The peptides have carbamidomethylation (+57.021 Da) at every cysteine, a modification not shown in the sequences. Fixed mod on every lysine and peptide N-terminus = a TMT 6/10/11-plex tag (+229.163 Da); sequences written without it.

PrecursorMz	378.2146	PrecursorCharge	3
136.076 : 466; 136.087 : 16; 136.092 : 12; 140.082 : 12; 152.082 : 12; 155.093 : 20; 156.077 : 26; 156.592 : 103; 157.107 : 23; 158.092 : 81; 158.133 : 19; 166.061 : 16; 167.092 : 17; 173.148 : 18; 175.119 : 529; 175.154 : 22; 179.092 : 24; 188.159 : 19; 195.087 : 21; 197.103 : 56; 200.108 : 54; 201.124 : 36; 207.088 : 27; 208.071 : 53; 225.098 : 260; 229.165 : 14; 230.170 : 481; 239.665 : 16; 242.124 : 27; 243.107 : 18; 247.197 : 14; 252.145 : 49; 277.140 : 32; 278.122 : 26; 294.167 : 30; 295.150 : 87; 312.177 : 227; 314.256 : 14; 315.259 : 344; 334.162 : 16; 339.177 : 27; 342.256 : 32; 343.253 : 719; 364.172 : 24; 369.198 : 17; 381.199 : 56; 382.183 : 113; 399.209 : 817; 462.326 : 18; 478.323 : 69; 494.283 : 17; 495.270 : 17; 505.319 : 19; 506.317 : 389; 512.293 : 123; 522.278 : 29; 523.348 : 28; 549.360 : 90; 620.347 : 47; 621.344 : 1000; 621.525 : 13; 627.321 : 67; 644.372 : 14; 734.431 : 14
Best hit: IYDISHR, almost certain, 99%
Chemical formula: C48[13C]4H82N13[15N]O14
Precursor error: -1.7 ppm
Share of listed intensity explained: 87%
Cleavages seen: 6 of 6
Neutral mass: 1131.622 Da
Fragment assignments:
136.076 : 466 [Imm-Y]; 136.087 : 16 [?]; 136.092 : 12 [?]; 140.082 : 12 [?]; 152.082 : 12 [?]; 155.093 : 20 [?]; 156.077 : 26 [?]; 156.592 : 103 [y2^2]; 157.107 : 23 [y1-18]; 158.092 : 81 [y1-17]; 158.133 : 19 [?]; 166.061 : 16 [?]; 167.092 : 17 [?]; 173.148 : 18 [?]; 175.119 : 529 [y1]; 175.154 : 22 [?]; 179.092 : 24 [?]; 188.159 : 19 [?]; 195.087 : 21 [?]; 197.103 : 56 [int. SH-28]; 200.108 : 54 [y3^2]; 201.124 : 36 [int. IS]; 207.088 : 27 [int. SH-18]; 208.071 : 53 [?]; 225.098 : 260 [int. SH]; 229.165 : 14 [?]; 230.170 : 481 [whole tag]; 239.665 : 16 [?]; 242.124 : 27 [?]; 243.107 : 18 [?]; 247.197 : 14 [?]; 252.145 : 49 [?]; 277.140 : 32 [?]; 278.122 : 26 [?]; 294.167 : 30 [y2-18]; 295.150 : 87 [y2-17]; 312.177 : 227 [y2]; 314.256 : 14 [?]; 315.259 : 344 [a1]; 334.162 : 16 [?]; 339.177 : 27 [?]; 342.256 : 32 [?]; 343.253 : 719 [b1]; 364.172 : 24 [?]; 369.198 : 17 [?]; 381.199 : 56 [y3-18]; 382.183 : 113 [y3-17]; 399.209 : 817 [y3]; 462.326 : 18 [?]; 478.323 : 69 [a2]; 494.283 : 17 [y4-18]; 495.270 : 17 [y4-17]; 505.319 : 19 [?]; 506.317 : 389 [b2]; 512.293 : 123 [y4]; 522.278 : 29 [?]; 523.348 : 28 [?]; 549.360 : 90 [?]; 620.347 : 47 [?]; 621.344 : 1000 [b3]; 621.525 : 13 [?]; 627.321 : 67 [y5]; 644.372 : 14 [?]; 734.431 : 14 [b4]

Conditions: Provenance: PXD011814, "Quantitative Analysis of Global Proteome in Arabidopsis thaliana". The sample originates from Arabidopsis thaliana. The sample: material: seedling. The proteins had been digested by trypsin. The peptide ions were fragmented by HCD; the mass spectrometer was Q Exactive.